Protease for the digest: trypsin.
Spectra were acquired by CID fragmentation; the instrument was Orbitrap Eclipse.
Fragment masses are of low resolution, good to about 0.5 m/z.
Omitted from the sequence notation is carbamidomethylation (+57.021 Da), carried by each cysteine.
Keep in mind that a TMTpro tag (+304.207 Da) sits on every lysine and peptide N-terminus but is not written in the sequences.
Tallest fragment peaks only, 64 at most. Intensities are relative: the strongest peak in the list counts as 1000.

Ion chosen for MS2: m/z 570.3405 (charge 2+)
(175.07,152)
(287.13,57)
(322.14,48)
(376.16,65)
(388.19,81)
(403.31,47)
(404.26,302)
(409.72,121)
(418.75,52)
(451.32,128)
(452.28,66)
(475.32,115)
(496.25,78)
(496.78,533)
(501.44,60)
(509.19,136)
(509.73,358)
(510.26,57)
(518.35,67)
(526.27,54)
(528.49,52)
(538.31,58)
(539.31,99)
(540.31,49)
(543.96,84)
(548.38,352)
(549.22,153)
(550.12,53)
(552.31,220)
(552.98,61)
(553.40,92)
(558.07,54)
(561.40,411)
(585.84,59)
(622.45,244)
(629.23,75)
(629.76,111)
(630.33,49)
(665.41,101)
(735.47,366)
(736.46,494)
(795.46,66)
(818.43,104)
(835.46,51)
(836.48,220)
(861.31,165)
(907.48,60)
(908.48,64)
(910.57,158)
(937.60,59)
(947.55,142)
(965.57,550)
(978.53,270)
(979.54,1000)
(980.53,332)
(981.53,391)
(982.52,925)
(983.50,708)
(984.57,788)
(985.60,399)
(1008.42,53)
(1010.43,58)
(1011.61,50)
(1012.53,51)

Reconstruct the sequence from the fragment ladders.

Precursor: m/z 570.3405; charge: 2+; neutral mass: 1138.666 Da.

y ladder as read from the C-terminus, with water plus a proton (19.018) as the base:
y1 175.07: +156.05 = R
y ion 518.35: +343.28 = an unassigned stretch
y ion 665.41: +147.06 = F
y ion 736.46: +71.05 = A
From the end of the y ladder to the whole peptide (MH+): 403.21 = V with the terminal +304.21

b ladder, read from the N-terminal end, beginning with a proton (1.007):
b1 404.26: +403.25 = V with the terminal +304.21
b2 475.32: +71.06 = A
b3 622.45: +147.13 = F
b4 735.47: +113.02 = L/I
b5 836.48: +101.01 = T
b6 965.57: +129.09 = E
(MH+ - H2O) less the final b ion: 156.09 = R

The match is the peptide VAFLTER. Its calculated mass is 1138.667 Da. The masses do not tell L from I, so that choice is not read from the ladders.

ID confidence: 99%
Fragment matches: y1 = 175.07, y2-NH3 = 287.13, y3-NH3 = 388.19, b1 = 404.26, b2 = 475.32, y4 = 518.35, precursor-H2O++ = 561.40, b3 = 622.45, y5 = 665.41, b4 = 735.47, y6 = 736.46, b5-H2O = 818.43, b5 = 836.48, a6 = 937.60, b6-H2O = 947.55, b6 = 965.57